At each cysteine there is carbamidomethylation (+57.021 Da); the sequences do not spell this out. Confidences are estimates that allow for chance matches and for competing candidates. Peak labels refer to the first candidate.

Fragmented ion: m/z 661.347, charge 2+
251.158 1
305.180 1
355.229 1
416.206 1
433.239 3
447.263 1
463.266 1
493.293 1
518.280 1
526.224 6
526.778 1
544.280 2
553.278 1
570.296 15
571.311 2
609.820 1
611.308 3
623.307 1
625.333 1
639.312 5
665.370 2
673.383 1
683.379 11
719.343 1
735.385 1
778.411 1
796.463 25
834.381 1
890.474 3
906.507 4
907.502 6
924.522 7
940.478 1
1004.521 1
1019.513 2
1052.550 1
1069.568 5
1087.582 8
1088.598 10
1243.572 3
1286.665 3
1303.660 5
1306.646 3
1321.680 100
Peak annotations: 305.180 = y3, 433.239 = y4, 570.296 = y5, 683.379 = y6, 796.463 = y7, 924.522 = y8, 1087.582 = y9, 526.224 = b4, 639.312 = b5, 665.370 = y6-H2O, 906.507 = y8-H2O, 907.502 = y8-NH3, 1069.568 = y9-H2O, 1321.680 = p, 355.229 = int. QLL
Leading candidate: SFYQLLHQGTK
Probability correct: 99%
Mods: none
Formula: C61H92N16O17
Calculated mass: 1320.6826 Da
Bonds covered: 7 of 10
From protein: Glucose-6-phosphate isomerase (PDIGIT_LOCUS10794, A0A9W4UKJ0)
Peptide ends: one end was not made by the enzyme
Order not shown by the fragments: S1-F2, G9-K11

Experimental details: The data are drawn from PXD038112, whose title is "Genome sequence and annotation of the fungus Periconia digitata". Biological source: Periconia digitata. Conditions of this sample: strain: Y3 (CNCM I-4278); material: mycelium. The enzyme used for digestion was trypsin. Instrument used: timsTOF Pro.